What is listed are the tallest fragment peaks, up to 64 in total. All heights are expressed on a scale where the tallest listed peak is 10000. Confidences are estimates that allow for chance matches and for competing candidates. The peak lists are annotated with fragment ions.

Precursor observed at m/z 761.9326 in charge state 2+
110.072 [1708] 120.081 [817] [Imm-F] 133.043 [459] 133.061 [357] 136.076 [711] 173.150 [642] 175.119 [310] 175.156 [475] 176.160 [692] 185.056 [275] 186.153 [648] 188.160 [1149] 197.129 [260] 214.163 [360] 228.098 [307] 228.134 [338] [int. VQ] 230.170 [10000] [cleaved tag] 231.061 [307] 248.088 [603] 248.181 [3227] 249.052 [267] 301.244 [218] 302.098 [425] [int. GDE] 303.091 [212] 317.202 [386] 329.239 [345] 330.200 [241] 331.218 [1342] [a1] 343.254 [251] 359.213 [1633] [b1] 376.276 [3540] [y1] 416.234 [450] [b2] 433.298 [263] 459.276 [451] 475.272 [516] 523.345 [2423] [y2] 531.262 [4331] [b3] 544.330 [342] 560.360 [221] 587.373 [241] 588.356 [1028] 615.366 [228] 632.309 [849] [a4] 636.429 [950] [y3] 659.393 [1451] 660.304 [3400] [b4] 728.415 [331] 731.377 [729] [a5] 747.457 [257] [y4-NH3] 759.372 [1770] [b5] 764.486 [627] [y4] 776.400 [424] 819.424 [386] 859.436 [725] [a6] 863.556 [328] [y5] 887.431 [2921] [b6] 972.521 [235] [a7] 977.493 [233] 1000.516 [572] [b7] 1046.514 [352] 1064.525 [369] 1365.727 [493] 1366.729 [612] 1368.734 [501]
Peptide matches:
- (tmt)-EGDEVQIFK(tmt)	0.99
Modified residues: a TMT 6/10/11-plex tag on the N-terminus and a TMT 6/10/11-plex tag on K9
Chemical formula: C63[13C]8H113N13[15N]2O21
Backbone bonds with an ion: 8 of 8
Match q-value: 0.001
Order taken from the database: none

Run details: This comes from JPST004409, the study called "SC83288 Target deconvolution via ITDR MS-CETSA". The sample was sourced from Plasmodium falciparum. The sample: run type: fraction series; material: live cells; treatment: SC83288 dose series and vehicle (DMSO); thermal challenge temperature: 37 °C; TMT channels: 10-point SC83288 concentration range and DMSO; fraction: 8. The digesting enzyme was trypsin. Instrument = Q Exactive; fragmentation = HCD.